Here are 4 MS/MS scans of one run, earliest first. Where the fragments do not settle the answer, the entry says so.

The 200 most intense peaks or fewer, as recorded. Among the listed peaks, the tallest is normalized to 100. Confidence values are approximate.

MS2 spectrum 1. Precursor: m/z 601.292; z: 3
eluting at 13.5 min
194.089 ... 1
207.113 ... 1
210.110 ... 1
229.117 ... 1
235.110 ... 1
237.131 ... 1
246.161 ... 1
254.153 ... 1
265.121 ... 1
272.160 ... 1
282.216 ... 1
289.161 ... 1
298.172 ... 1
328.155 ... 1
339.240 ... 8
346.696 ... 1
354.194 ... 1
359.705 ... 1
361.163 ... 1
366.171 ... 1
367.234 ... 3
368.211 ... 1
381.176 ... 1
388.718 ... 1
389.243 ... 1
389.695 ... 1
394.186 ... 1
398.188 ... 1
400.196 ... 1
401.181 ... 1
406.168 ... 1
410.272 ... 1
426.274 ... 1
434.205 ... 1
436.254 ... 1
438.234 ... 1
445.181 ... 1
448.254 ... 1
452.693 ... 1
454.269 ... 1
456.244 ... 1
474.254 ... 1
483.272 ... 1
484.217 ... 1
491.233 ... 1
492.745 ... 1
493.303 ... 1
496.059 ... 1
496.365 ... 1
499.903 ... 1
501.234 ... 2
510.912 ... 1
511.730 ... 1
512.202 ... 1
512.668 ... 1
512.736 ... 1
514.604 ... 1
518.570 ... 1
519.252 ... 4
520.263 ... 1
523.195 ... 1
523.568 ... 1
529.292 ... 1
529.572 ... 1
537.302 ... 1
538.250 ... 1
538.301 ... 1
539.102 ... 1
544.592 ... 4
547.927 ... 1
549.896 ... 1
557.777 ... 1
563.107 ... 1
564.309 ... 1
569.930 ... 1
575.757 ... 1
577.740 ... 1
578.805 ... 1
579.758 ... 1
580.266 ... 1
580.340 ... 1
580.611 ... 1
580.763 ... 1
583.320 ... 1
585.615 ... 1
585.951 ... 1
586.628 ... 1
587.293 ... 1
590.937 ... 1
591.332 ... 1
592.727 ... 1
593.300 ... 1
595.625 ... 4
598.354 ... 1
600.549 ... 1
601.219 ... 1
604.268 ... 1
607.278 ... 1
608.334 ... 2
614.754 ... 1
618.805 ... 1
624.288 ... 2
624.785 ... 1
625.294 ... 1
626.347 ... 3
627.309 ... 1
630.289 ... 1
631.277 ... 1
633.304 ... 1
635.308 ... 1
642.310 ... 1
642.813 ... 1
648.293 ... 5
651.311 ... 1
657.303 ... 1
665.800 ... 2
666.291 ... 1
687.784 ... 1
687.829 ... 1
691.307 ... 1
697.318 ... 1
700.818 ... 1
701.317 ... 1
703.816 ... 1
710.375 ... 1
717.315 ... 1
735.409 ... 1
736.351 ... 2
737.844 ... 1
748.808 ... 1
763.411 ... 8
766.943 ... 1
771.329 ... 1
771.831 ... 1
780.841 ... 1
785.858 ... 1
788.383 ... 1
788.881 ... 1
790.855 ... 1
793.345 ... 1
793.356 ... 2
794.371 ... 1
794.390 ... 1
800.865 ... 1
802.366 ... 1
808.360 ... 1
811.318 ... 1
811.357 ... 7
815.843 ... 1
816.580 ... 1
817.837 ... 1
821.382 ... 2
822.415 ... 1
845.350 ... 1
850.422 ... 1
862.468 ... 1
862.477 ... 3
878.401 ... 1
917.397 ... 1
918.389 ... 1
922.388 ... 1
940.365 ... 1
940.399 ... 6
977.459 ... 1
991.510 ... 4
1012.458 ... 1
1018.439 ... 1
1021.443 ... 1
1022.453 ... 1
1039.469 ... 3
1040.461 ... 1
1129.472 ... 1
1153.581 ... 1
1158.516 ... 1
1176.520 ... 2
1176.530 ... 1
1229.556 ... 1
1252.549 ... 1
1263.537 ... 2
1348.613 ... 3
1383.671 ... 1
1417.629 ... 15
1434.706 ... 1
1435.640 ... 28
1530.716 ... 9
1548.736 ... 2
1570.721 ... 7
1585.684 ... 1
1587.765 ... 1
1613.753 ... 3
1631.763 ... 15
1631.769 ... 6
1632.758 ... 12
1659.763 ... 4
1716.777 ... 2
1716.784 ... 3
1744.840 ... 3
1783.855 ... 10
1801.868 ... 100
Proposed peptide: GIT(-18.01)ISTAHVEYETENR
Match probability: 0.40
Other contenders: GITIST(-18.01)AHVEYETENR (confidence 0.30); GITIS(-18.01)TAHVEYETENR (confidence 0.20)
Measured neutral mass: 1800.854 Da
Annotated peaks (best match): int(VE) 229.117, b3 254.153, y2 289.161, a4 339.240, b4 367.234, y3-H2O 400.196, y3-NH3 401.181, a5 426.274, b5-H2O 436.254, b5 454.269, y8-NH3++ 511.730, y4 519.252, b6-H2O 537.302, y14+++ 544.592, y9-H2O++ 579.758, p-NH3+++ 595.625, a7 598.354, b7-H2O 608.334, y10++ 624.288, y10++ isotope 624.785, b7 626.347, y5-H2O 630.289, b12-H2O++ 633.304, b12++ 642.310, y5 648.293, y11-H2O++ 665.800, y11-NH3++ 666.291, a8 735.409, b8 763.411, y6-H2O 793.345, y6 811.357, b9 862.477, y7-H2O 922.388, y7 940.399, b10 991.510, y8 1039.469, y9-H2O 1158.516, y9 1176.520, y10-H2O 1229.556, y11 1348.613, y12-H2O 1417.629, y12 1435.640, y13-H2O 1530.716, y13 1548.736, y14-H2O 1613.753, y14 1631.763, y14 isotope 1632.758, y15 1744.840, p 1801.868

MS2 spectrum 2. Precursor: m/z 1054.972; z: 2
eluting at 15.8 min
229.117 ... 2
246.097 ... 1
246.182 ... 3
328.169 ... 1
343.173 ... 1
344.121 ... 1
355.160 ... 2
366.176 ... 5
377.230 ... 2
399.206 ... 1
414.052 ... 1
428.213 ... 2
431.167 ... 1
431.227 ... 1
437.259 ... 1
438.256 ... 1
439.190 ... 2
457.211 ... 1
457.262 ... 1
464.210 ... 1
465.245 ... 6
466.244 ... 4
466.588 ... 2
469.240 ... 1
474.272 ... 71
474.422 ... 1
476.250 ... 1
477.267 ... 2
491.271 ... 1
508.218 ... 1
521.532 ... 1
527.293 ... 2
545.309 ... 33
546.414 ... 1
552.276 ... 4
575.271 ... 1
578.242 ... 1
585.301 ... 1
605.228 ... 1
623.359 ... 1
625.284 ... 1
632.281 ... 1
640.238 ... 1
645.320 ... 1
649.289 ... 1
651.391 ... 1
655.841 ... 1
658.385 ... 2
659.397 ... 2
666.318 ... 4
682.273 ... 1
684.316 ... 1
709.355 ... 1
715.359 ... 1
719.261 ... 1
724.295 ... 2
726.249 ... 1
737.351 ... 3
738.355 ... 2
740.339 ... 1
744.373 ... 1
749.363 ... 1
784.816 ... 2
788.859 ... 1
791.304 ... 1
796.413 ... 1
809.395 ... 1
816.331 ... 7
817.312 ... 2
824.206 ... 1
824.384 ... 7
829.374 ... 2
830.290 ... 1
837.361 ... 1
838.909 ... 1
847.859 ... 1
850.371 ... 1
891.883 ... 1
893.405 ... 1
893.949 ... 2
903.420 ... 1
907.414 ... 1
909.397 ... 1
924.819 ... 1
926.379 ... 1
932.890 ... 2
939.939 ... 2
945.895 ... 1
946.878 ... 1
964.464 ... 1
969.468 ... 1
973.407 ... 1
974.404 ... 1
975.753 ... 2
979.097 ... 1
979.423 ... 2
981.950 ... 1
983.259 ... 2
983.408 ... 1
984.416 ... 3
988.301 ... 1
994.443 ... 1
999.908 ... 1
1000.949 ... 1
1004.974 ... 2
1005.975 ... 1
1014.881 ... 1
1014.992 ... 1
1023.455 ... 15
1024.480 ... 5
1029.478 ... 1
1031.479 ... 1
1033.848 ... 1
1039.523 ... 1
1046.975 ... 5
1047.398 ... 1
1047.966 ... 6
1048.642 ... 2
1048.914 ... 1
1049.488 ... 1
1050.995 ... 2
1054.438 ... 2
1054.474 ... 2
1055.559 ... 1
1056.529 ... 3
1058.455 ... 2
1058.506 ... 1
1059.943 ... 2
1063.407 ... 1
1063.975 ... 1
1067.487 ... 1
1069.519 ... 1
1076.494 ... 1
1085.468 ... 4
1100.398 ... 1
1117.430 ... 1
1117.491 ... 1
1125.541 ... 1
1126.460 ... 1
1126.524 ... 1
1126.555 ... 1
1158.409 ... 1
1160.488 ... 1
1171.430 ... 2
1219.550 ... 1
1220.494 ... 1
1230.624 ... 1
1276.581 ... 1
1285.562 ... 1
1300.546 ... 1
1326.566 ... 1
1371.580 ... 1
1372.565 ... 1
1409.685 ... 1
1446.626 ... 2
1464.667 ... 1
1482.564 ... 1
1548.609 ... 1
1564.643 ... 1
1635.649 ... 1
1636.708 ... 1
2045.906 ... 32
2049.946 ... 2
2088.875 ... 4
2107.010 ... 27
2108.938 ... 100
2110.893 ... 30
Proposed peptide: HDIVSNASC(+57.02)TTNC(+47.98)LAPMVK
Match probability: 0.80
Measured neutral mass: 2107.929 Da
Annotated peaks: y2 246.182, int(PMV) 328.169, b3 366.176, int(APMV) 399.206, b4 465.245, y4 474.272, y5 545.309, b5 552.276, b6-NH3 649.289, y6 658.385, b6 666.318, a7 709.355, b7 737.351, b7 isotope 738.355, y7 809.395, b8 824.384, b18-NH3++ 973.407, b9 984.416, y9 1024.480, b10 1085.468, y10 1125.541, y11 1285.562, b12 1300.546, y12 1372.565, b14 1564.643, b15 1635.649, p 2108.938

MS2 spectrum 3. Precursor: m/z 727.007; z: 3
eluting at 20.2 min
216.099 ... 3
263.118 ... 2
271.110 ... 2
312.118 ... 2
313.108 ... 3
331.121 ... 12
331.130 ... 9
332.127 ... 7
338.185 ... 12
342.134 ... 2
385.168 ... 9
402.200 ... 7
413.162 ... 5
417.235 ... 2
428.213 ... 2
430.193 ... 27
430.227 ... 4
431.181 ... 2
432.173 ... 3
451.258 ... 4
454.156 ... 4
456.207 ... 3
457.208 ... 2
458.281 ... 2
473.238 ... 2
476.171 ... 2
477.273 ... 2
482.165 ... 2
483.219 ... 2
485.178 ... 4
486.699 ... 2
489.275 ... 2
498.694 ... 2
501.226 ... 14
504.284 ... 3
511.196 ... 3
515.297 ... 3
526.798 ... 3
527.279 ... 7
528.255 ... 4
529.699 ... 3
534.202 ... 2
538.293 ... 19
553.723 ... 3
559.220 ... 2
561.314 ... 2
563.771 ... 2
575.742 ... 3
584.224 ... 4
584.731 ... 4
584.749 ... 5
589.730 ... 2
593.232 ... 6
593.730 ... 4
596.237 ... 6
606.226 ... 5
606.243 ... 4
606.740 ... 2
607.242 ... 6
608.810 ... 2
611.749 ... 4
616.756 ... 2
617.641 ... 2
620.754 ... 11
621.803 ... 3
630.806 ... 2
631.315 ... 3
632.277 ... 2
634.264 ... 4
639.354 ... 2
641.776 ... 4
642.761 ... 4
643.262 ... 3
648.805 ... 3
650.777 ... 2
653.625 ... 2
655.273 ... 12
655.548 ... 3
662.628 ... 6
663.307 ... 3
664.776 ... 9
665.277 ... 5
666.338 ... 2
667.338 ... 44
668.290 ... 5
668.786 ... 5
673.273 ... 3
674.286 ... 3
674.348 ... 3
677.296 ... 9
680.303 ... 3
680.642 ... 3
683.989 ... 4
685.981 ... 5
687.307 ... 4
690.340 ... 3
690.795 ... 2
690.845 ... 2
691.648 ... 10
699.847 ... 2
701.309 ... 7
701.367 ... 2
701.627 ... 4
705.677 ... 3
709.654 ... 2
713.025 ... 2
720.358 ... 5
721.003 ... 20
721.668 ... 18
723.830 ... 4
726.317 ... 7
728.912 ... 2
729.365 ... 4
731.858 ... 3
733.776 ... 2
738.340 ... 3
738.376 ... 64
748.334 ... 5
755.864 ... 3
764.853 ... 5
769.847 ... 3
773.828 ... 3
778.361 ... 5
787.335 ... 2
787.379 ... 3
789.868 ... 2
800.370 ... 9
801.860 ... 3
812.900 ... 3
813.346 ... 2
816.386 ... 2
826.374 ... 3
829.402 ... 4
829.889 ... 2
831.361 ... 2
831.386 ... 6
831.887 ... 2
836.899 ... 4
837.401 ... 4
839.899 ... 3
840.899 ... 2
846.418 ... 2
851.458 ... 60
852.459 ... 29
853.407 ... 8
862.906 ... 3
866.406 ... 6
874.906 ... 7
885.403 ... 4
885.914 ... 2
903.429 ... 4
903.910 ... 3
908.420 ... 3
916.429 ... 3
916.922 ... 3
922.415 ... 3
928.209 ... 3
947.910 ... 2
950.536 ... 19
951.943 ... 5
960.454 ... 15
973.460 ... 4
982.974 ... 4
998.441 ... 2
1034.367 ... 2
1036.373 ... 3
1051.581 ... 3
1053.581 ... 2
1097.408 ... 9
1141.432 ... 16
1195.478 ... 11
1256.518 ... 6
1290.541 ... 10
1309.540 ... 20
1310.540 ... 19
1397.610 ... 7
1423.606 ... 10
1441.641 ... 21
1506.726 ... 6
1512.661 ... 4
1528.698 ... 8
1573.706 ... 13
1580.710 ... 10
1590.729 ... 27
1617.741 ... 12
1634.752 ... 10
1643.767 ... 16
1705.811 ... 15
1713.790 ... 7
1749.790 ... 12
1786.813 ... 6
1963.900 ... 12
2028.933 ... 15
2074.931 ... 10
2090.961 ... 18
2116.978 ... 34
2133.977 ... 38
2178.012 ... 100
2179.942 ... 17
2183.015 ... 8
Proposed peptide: TNDVAGDGTTTATVLAESIYR plus an aluminium ion in place of three protons (+23.958 Da), site not determined
Match probability: 0.90
Measured neutral mass: 2177.999 Da
Annotated peaks: b2 216.099, b3-H2O 313.108, b3 331.121, y2 338.185, b4-NH3 413.162, b4 430.193, y3 451.258, b5-H2O 483.219, b5 501.226, y4 538.293, y5 667.338, y6-H2O 720.358, p-H2O+++ 721.003, y6 738.376, y16-NH3++ 831.386, y16-NH3++ isotope 831.887, y16++ 839.899, y7 851.458, y7 isotope 852.459, y17-H2O++ 866.406, y18-NH3++ 916.429, y18-NH3++ isotope 916.922, y8 950.536, y19-H2O++ 973.460, y9 1051.581, b15-H2O 1423.606, b15 1441.641, b16 1512.661, y17 1749.790, y19 1963.900

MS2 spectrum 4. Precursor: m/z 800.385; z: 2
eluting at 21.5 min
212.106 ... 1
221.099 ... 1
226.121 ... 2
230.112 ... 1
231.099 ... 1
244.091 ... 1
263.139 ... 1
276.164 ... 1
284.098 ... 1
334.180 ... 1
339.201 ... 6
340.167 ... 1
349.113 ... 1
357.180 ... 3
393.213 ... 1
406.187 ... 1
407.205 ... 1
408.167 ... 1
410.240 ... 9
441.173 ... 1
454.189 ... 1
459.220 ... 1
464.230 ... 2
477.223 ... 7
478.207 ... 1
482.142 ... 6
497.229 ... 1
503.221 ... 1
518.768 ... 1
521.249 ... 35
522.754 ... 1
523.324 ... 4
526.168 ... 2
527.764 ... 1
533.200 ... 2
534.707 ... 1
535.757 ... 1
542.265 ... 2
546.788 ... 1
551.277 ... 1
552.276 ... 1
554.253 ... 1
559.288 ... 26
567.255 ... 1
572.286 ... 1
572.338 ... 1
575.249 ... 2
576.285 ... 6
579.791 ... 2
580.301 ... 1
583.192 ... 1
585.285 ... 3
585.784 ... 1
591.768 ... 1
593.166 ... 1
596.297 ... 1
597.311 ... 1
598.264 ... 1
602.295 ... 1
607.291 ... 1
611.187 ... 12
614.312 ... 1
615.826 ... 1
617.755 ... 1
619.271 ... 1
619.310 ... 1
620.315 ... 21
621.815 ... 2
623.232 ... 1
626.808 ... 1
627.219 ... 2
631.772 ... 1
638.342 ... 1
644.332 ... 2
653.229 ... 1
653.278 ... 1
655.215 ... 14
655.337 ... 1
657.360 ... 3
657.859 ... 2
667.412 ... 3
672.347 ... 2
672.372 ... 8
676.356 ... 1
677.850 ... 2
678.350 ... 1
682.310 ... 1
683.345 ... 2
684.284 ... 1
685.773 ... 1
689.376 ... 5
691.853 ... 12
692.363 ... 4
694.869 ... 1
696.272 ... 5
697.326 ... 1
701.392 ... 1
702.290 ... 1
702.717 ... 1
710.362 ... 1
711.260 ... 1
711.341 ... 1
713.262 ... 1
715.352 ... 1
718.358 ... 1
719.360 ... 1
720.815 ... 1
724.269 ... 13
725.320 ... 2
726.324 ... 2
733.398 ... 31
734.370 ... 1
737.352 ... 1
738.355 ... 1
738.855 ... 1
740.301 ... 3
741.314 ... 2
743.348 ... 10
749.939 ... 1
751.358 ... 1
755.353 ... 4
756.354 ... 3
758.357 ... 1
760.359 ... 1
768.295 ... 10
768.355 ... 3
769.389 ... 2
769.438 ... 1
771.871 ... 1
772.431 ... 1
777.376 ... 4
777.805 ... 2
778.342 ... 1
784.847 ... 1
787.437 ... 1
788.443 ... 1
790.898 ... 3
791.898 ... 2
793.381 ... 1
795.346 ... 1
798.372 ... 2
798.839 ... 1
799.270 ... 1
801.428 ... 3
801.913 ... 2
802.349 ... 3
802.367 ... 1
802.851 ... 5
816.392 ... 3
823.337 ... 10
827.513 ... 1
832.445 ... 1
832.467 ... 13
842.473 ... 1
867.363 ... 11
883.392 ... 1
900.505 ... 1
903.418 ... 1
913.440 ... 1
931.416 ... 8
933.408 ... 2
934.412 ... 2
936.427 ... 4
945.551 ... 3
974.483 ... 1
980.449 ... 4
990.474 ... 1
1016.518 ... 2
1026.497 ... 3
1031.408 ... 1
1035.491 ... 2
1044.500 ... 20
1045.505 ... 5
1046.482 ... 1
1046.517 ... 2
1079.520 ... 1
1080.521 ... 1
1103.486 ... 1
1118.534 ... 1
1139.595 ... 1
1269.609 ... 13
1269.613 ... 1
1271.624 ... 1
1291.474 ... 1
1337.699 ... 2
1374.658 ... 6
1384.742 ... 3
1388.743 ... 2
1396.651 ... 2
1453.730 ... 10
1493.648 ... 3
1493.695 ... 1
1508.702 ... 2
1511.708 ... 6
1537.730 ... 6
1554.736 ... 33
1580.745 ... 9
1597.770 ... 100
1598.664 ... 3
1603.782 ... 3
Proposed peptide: TGDIDELVLVGGMTR plus an aluminium ion in place of three protons (+23.958 Da), site not determined
Match probability: 0.90
Measured neutral mass: 1598.755 Da
Annotated peaks: y2 276.164, y3 407.205, y4 464.230, y5 521.249, b5 526.168, y6 620.315, a6 627.219, b6 655.215, y7 733.398, a7 740.301, b7 768.295, y8 832.467, b8 867.363, y9 945.551, b9 980.449, b10 1079.520, b10 isotope 1080.521, b11-H2O 1118.534

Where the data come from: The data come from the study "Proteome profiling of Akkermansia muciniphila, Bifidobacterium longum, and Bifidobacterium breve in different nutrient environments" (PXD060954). The sample was sourced from Akkermansia muciniphila ATCC BAA-835. The sample was digested using trypsin. Source instrument: timsTOF Pro.